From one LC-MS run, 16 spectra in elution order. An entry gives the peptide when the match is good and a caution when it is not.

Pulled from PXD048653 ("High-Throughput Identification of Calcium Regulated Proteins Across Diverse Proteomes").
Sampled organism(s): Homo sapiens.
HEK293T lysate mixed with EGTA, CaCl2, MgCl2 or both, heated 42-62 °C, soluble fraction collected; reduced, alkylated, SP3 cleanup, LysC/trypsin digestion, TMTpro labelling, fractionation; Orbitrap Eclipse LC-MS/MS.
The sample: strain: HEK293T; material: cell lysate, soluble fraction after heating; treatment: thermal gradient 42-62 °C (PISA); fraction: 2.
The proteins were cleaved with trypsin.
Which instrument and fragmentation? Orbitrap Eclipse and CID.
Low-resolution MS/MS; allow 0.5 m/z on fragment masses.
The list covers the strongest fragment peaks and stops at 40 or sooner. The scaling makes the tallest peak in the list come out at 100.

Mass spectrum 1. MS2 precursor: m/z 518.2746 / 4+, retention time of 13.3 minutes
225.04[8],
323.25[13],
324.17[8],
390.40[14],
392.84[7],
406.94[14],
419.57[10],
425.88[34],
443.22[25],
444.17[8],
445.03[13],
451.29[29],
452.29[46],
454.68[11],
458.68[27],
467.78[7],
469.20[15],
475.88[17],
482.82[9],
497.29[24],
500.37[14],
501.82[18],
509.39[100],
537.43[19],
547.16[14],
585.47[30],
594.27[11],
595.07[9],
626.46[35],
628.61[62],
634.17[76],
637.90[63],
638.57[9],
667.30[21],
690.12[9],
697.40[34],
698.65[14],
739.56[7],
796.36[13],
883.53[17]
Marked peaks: nothing assigned
What it could be: no peptide assigned

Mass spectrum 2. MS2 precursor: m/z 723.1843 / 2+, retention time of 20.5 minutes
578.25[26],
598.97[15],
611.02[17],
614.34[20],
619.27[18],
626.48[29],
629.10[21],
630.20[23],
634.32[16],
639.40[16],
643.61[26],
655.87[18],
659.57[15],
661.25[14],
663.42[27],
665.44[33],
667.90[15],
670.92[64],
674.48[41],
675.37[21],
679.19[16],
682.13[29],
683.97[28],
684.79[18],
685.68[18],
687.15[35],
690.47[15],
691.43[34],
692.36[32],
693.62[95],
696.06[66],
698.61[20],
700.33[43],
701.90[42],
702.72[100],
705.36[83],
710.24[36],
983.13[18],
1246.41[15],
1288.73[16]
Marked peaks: nothing assigned
What it could be: none found

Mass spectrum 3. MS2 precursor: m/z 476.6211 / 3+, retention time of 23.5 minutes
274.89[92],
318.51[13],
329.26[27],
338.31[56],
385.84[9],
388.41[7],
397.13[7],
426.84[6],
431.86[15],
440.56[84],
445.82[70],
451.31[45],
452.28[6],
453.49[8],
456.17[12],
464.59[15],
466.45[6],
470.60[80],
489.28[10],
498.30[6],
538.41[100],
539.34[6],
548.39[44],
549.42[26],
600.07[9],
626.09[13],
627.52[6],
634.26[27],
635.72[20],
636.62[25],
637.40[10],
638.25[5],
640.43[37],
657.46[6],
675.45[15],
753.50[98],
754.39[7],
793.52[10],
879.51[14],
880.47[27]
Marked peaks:
ion	m/z
y_1+	451.31
y_2+	538.41
y_3+	675.45
y_3++	338.31
b_3+	640.43
b_4+	753.50
b_5++	445.82
b_6++	489.28
y_3-H2O+	657.46
y_4-H2O++	385.84
parent-H2O+++	470.60
y_1+ isotope	452.28
y_2+ isotope	539.34
b_4+ isotope	754.39
What it could be: {"(tmtpro)-YTALHSK(tmtpro)": "65%"}

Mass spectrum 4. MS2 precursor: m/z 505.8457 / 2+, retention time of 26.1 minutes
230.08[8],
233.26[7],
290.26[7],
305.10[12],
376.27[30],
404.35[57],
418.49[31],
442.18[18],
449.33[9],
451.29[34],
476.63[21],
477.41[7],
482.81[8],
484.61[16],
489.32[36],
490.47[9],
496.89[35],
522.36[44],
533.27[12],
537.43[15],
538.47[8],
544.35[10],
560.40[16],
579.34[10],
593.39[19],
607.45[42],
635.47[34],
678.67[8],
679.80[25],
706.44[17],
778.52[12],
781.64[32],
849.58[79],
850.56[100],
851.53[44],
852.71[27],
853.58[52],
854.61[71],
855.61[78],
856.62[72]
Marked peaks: nothing assigned
What it could be: unassigned

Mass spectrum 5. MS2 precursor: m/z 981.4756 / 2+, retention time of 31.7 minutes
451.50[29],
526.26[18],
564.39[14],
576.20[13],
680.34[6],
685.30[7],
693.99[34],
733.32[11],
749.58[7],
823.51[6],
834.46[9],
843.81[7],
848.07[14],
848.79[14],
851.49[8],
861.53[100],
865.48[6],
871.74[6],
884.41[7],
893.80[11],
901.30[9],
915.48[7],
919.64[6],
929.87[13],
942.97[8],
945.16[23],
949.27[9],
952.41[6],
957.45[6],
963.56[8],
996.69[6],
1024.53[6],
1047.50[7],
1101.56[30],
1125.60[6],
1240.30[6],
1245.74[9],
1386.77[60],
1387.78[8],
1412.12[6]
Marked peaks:
ion	m/z
y_1+	451.50
y_2+	564.39
y_5+	861.53
y_7+	1047.50
y_10+	1386.77
y_10++	693.99
b_4+	576.20
b_7+	915.48
b_9+	1101.56
y_11-H2O++	749.58
y_10+ isotope	1387.78
What it could be: {"(ac)-M(ox)EQEPQNGEPAEIK(tmtpro)": "90%"}
Protein: Spartin (SPART, Q8N0X7)

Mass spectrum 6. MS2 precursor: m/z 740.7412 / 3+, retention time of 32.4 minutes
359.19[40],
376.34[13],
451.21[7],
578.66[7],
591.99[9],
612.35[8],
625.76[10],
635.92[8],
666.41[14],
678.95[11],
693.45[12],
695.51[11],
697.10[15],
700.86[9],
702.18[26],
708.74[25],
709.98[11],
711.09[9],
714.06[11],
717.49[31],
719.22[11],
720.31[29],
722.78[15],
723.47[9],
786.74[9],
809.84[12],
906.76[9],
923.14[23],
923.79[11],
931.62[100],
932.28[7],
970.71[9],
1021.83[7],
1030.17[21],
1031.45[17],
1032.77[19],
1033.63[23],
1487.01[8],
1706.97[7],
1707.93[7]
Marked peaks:
ion	m/z
y_3+	359.19
y_10++	702.18
y_12++	809.84
y_14++	923.14
b_1+	376.34
b_6++	625.76
b_12++	931.62
b_8-H2O++	700.86
What it could be: {"(tmtpro)-APESEK(tmtpro)PAQSLDPSR": "90%"}
Protein: Protein phosphatase 1 regulatory subunit 12C (PPP1R12C, Q9BZL4)

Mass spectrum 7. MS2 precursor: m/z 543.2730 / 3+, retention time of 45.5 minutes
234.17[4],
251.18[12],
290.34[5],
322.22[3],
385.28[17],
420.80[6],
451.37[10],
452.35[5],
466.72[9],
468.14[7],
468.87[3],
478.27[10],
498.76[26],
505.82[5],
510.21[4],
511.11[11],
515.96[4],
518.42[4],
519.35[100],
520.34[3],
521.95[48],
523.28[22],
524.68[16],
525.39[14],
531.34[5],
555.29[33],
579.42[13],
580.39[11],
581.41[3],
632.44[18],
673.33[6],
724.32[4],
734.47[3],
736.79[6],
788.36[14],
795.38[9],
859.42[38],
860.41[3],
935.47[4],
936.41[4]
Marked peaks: nothing assigned
What it could be: no confident match

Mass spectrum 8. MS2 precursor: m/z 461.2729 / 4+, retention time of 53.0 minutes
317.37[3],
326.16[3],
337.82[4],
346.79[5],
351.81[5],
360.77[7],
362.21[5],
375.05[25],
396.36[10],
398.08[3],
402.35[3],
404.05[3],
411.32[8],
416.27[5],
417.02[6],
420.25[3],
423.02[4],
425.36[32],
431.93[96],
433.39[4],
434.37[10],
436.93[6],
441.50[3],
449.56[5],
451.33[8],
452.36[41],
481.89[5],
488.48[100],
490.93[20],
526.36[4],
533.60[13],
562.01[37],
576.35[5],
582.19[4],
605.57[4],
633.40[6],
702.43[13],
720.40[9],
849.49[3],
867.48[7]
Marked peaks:
ion	m/z
y_1+	451.33
y_4++	396.36
y_5++	431.93
y_6++	488.48
y_7++	562.01
y_7+++	375.05
y_8++	605.57
b_1+	362.21
b_3+	576.35
b_4+	633.40
b_5+	720.40
b_6+	867.48
b_6++	434.37
b_7++	490.93
b_8++	526.36
b_5-H2O+	702.43
b_6-H2O+	849.49
b_6-H2O++	425.36
What it could be: {"(tmtpro)-GVDGSFLARPSK(tmtpro)": "99%"}
Protein: Tyrosine-protein phosphatase non-receptor type 11 (PTPN11, Q06124)

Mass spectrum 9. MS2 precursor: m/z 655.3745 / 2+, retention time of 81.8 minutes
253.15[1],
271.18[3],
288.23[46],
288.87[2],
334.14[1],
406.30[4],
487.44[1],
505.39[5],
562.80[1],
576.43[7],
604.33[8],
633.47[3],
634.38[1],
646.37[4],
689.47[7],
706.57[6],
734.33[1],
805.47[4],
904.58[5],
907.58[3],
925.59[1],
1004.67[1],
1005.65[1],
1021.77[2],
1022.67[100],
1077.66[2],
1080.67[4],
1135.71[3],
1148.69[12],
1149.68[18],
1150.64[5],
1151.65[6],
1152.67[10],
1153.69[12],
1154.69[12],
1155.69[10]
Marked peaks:
ion	m/z
y_2+	288.23
y_7+	805.47
b_2+	505.39
b_6+	907.58
b_7+	1022.67
b_8+	1135.71
y_2-NH3+	271.18
parent-H2O++	646.37
What it could be: {"(tmtpro)-ISPFASDIR": "65%"}

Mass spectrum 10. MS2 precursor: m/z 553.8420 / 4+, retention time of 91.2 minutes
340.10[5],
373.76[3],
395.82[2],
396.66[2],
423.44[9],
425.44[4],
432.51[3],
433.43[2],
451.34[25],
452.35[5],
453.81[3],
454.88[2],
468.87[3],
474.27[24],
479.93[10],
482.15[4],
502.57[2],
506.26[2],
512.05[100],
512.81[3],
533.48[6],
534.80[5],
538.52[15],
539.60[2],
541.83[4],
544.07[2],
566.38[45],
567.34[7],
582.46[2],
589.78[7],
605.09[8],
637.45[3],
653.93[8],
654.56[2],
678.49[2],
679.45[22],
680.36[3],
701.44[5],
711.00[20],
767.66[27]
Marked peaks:
ion	m/z
y_1+	451.34
y_2+	566.38
y_3+	679.45
y_5++	453.81
b_6++	653.93
b_7++	711.00
b_8++	767.66
y_1+ isotope	452.35
y_2+ isotope	567.34
y_3+ isotope	680.36
What it could be: {"(tmtpro)-QK(tmtpro)AEIQNLLDK(tmtpro)": "99%"}
Protein: Coiled-coil domain-containing protein 186 (CCDC186, Q7Z3E2)

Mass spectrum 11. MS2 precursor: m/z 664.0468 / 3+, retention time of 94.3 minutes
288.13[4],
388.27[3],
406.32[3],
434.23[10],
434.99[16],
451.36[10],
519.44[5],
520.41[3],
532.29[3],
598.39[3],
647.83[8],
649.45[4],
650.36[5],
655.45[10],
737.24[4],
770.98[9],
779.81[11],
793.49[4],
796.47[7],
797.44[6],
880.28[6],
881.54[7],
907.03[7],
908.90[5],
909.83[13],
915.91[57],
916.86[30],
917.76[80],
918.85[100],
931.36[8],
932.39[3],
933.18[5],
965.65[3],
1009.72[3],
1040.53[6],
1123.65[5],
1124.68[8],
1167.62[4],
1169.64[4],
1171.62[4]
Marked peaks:
ion	m/z
y_1+	451.36
b_1+	406.32
b_2+	519.44
b_4+	796.47
b_7+	1123.65
y_6-H2O++	532.29
y_1-NH3+ or y_4++	434.23
What it could be: {"(tmtpro)-TIYNLVDMERK(tmtpro)": "90%"}
Protein: Integrator complex subunit 13 (INTS13, Q9NVM9)

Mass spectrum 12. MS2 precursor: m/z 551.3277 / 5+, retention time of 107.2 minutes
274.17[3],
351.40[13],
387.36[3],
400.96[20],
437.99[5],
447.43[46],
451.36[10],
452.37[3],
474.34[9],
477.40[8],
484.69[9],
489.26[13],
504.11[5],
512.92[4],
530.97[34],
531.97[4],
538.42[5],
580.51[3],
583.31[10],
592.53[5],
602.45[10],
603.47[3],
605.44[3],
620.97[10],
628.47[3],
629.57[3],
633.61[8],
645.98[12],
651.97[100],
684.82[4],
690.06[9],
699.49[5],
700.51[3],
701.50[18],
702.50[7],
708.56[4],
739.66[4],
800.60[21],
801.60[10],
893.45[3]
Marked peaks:
ion	m/z
y_1+	451.36
y_2+	538.42
y_5+	893.45
y_5++	447.43
y_12+++	651.97
b_2+	489.26
b_3+	602.45
b_4+	701.50
b_4++	351.40
b_5+	800.60
b_5++	400.96
y_1+ isotope	452.37
b_3+ isotope	603.47
b_4+ isotope	702.50
b_5+ isotope	801.60
What it could be: {"(tmtpro)-ALIVVPC(cam)AEGK(tmtpro)IPEESK(tmtpro)": "99%"}
Protein: Isoform 2 of Splicing regulatory glutamine/lysine-rich protein 1 (SREK1, Q8WXA9-2)

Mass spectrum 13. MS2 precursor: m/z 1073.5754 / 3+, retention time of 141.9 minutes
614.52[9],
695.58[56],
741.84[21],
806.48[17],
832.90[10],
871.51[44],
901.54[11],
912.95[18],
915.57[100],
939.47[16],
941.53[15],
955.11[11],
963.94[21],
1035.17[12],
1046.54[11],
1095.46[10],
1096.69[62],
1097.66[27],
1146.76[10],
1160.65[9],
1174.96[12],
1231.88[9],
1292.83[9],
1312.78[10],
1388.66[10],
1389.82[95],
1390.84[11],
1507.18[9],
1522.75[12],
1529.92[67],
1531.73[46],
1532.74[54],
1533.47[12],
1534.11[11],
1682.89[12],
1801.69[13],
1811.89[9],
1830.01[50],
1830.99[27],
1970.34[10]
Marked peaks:
ion	m/z
y_2+	614.52
y_5+	871.51
y_7+	1096.69
y_9+	1292.83
y_10+	1389.82
y_10++	695.58
b_10++	741.84
b_11++	806.48
b_12+	1682.89
b_13+	1830.01
b_13++	915.57
b_14++	963.94
b_18++	1174.96
b_7-H2O+	1046.54
b_13-H2O+	1811.89
b_14-H2O++	955.11
y_7+ isotope	1097.66
y_10+ isotope	1390.84
b_13+ isotope	1830.99
What it could be: {"(tmtpro)-C(cam)LQSGTLFRDEAFPPVPQSLGYK(tmtpro)": "90%"}
Protein: Calpain-1 catalytic subunit (CAPN1, P07384)

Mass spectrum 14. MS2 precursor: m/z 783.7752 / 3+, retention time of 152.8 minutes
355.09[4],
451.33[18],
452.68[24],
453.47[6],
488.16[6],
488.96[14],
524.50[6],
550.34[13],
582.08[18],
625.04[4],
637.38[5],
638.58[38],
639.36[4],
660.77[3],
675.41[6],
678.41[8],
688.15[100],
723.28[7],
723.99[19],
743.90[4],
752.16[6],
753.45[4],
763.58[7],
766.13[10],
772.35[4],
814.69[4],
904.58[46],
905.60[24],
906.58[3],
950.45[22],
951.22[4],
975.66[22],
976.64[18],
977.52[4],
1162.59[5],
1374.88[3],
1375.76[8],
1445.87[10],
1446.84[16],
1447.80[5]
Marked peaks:
ion	m/z
y_1+	451.33
y_2+	550.34
y_3+	678.41
y_5+	904.58
y_5++	452.68
y_6+	975.66
b_8+	1162.59
b_8++	582.08
b_9++	638.58
b_10+	1374.88
b_10++	688.15
b_11+	1445.87
b_11++	723.28
b_15++	950.45
y_11-H2O++	743.90
y_5+ isotope	905.60
What it could be: {"(tmtpro)-WTPVGMADLVAPEQVK(tmtpro)": "90%"}
Protein: Cyclin-G-associated kinase (GAK, O14976)

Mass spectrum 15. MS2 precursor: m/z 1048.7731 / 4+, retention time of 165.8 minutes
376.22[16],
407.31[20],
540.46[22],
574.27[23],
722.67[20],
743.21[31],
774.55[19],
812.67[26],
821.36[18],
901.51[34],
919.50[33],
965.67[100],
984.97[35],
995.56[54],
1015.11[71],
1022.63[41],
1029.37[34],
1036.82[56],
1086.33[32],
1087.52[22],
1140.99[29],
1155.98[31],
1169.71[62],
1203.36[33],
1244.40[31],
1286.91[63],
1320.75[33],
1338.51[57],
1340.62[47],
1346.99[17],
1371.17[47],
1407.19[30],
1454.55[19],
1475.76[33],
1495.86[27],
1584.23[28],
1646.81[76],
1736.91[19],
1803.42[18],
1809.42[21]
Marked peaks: nothing assigned
What it could be: unidentified

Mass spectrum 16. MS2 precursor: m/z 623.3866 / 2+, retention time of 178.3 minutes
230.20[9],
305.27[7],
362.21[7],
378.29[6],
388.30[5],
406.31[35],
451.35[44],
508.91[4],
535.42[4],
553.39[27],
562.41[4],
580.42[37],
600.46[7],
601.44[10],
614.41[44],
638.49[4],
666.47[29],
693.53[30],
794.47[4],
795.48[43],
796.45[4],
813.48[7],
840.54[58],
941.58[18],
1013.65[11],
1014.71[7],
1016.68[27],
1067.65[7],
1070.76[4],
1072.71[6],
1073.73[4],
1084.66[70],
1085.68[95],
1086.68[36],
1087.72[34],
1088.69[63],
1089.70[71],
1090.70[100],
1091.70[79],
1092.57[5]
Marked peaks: nothing assigned
What it could be: not identified